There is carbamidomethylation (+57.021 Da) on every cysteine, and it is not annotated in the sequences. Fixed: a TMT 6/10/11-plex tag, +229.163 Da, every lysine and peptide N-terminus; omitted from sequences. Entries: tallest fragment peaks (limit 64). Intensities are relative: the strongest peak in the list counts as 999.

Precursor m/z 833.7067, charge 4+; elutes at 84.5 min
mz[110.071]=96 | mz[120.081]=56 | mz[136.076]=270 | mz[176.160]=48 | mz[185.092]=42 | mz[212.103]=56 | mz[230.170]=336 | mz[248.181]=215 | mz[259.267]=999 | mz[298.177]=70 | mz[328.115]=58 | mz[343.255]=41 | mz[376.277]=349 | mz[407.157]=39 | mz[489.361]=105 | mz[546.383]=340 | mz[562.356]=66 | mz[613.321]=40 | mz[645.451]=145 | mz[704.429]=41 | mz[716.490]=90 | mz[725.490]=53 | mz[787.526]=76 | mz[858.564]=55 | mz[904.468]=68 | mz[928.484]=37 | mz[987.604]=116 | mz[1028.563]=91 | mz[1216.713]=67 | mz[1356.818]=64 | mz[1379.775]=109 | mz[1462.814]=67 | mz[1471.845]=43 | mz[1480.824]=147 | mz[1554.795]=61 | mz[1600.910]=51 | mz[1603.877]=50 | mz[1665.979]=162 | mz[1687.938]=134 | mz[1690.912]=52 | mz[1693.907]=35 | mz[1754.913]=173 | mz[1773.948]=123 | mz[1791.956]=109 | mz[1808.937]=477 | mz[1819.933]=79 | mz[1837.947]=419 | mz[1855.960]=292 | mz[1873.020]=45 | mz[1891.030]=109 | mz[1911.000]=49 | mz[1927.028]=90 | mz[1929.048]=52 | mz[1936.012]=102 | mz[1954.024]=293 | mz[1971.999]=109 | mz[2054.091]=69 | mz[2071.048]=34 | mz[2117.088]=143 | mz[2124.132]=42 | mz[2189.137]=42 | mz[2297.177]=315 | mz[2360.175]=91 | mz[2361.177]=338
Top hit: ILQM[+15.9949]HANSREEISTVYAGDIAAAVGLK
Assignment confidence: 99%
Not ruled out: none close
Formula: C140[13C]8H245N37[15N]2O45S
Precursor mass error: -1.0 ppm
Share of listed intensity explained: 46%
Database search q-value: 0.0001
Assignments:
* 110.07 = Imm-H
* 136.08 = Imm-Y
* 230.17 = cleaved tag
* 343.26 = b1
* 376.28 = y1
* 407.16 = internal YAGD
* 489.36 = y2
* 546.38 = y3
* 645.45 = y4
* 716.49 = y5
* 787.53 = y6
* 858.56 = y7
* 928.48 = b14++
* 1554.80 = b11
* 1603.88 = b12-CH4SO
* 1690.91 = b13-CH4SO
* 1754.91 = b13
* 1791.96 = b14-CH4SO
* 1837.95 = b14-H2O
* 1855.96 = b14
* 1891.03 = b15-CH4SO
* 2054.09 = b16-CH4SO
* 2189.14 = b17
* 2297.18 = b19-CH4SO
* 2361.18 = b19

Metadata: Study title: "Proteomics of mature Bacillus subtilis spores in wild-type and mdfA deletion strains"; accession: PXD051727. The sample material stems from Bacillus subtilis PY79. Experimental condition: strain: PY79; material: mature spores; extract: high pH reversed-phase peptide fraction; fraction: 5. For digestion, trypsin was used. Mass spectrometer used: Orbitrap Fusion.